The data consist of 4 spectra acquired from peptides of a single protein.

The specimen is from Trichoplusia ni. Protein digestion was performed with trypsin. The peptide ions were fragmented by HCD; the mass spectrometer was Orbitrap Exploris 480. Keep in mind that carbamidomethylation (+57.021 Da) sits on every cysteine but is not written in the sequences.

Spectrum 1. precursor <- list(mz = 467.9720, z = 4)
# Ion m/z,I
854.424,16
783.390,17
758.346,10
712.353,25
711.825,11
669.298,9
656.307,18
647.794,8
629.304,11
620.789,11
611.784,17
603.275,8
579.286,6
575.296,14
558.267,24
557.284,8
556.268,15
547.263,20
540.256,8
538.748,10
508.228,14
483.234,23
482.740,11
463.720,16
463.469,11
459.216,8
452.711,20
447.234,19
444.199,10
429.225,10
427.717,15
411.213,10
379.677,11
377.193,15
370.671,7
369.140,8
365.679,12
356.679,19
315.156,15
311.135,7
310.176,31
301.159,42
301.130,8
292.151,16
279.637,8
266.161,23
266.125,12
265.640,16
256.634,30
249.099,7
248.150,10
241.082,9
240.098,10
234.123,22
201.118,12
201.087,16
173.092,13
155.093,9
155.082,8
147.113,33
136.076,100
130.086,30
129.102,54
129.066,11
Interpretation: HKYEAEEQAAHQHYK - 0.99
Assigned peaks:
136.076 → imm Y
129.102 → y1-H2O
147.113 → y1
310.176 → y2
130.086 → y1-NH3
712.353 → y5
558.267 → b4
483.234 → y8-NH3++
266.161 → b2
547.263 → y9-H2O++
356.679 → y5++
447.234 → y3
656.307 → y11++
611.784 → y10-H2O++
783.390 → y6
201.087 → internal-EA
854.424 → y7
463.720 → precursor-NH3++++
427.717 → y7++
556.268 → y9++
315.156 → b5++
508.228 → b8++
575.296 → y4
173.092 → internal-EA-CO
266.125 → internal-HQ
620.789 → y10++
379.677 → b6++
711.825 → b12++
629.304 → b5
463.469 → precursor-H2O++++
444.199 → b7++
429.225 → b3
758.346 → b6
411.213 → b3-H2O
248.150 → b2-H2O
301.130 → internal-HY
540.256 → b4-H2O
647.794 → b11++
279.637 → b4++
557.284 → y4-H2O
370.671 → b6-H2O++

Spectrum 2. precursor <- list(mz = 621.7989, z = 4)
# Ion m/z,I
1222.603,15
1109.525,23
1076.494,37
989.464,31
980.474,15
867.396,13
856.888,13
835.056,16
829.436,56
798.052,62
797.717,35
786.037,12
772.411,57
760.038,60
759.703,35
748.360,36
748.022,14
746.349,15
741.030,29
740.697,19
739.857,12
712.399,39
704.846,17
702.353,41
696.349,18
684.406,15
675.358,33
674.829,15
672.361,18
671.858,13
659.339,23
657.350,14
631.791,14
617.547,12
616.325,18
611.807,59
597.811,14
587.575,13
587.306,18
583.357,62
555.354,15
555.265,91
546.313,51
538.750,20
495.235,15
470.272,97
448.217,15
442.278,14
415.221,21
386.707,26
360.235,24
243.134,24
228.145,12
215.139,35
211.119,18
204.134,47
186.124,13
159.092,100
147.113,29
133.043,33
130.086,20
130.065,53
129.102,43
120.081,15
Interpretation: LEEERHTVDLWSCGPEWGRK - 0.99
Assigned peaks:
159.092 → imm W
555.265 → b9++
611.807 → b10++
772.411 → y6
829.436 → y7
546.313 → y4
129.102 → y1-H2O
1076.494 → y9
748.360 → b12++
215.139 → a2
133.043 → imm C(cam)
675.358 → y5
989.464 → y8
147.113 → y1
386.707 → y6++
243.134 → b2
360.235 → y3
1109.525 → b9
415.221 → y7++
130.086 → y1-NH3
538.750 → y9++
704.846 → b11++
495.235 → y8++
448.217 → b7++
1222.603 → b10
657.350 → y5-H2O
748.022 → y18+++
631.791 → y10++
856.888 → b14++
617.547 → precursor-NH3++++

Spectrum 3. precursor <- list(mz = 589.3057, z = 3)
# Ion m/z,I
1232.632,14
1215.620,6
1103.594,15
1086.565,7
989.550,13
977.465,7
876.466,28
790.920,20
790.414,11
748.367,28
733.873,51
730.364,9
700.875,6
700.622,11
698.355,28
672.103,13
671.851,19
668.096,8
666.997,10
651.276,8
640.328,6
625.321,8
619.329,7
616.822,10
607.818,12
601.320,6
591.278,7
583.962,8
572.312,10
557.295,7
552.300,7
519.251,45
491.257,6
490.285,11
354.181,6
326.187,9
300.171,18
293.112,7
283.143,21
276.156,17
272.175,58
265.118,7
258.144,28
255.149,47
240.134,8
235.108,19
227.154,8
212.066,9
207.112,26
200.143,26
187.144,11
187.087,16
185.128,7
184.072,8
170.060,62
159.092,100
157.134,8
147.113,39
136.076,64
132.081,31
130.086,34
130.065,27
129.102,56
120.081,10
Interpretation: WLAYENLKEETLEK - 0.99
Assigned peaks:
159.092 → imm W
136.076 → imm Y
272.175 → a2
129.102 → y1-H2O
733.873 → y12++
147.113 → y1
130.086 → y1-NH3
698.355 → y11++
748.367 → y6
258.144 → y2-H2O
876.466 → y7
207.112 → internal-AY-CO
235.108 → internal-AY
300.171 → b2
276.156 → y2
1103.594 → y9
1232.632 → y10
989.550 → y8
607.818 → y10-H2O++
490.285 → y4
790.414 → y13++
616.822 → y10++
730.364 → y6-H2O
157.134 → internal-LA-CO
1086.565 → y9-NH3
552.300 → y9++
185.128 → internal-LA
265.118 → internal-YE-CO
293.112 → internal-YE
619.329 → y5
1215.620 → y10-NH3
601.320 → y5-H2O

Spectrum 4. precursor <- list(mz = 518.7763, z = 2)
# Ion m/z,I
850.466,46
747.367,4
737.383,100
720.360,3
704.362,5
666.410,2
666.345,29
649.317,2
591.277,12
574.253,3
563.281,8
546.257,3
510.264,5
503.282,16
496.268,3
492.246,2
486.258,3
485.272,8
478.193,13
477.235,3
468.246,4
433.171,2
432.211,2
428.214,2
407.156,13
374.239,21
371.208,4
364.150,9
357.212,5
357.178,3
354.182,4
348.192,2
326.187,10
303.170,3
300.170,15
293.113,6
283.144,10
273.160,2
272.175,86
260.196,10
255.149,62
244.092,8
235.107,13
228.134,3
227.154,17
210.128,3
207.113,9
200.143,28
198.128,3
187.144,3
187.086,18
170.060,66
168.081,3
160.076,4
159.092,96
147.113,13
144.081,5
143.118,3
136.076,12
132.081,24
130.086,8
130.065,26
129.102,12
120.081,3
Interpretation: WLAYENLK - 0.99
Assigned peaks:
737.383 → y6
159.092 → imm W
272.175 → a2
850.466 → y7
666.345 → y5
374.239 → y3
503.282 → y4
300.170 → b2
478.193 → internal-AYEN
235.107 → internal-AY
147.113 → y1
407.156 → internal-YEN
129.102 → y1-H2O
136.076 → imm Y
260.196 → y2
364.150 → internal-AYE
207.113 → internal-AY-CO
244.092 → internal-EN
130.086 → y1-NH3
485.272 → y4-H2O
293.113 → internal-YE
357.212 → y3-NH3
510.264 → precursor-NH3++
371.208 → b3
228.134 → internal-NL
720.360 → y6-NH3
357.178 → internal-ENL
486.258 → y4-NH3
477.235 → internal-LAYE
649.317 → y5-NH3
348.192 → internal-LAY

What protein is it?
Breast cancer metastasis-suppressor 1-like protein (LOC113503653, A0A7E5WMY6).

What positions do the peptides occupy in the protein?
HKYEAEEQAAHQHYK (135-149), WLAYENLK (153-160), WLAYENLKEETLEK (153-166), LEEERHTVDLWSCGPEWGRK (170-189).

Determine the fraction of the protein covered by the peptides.
49 of 226 residues (22%).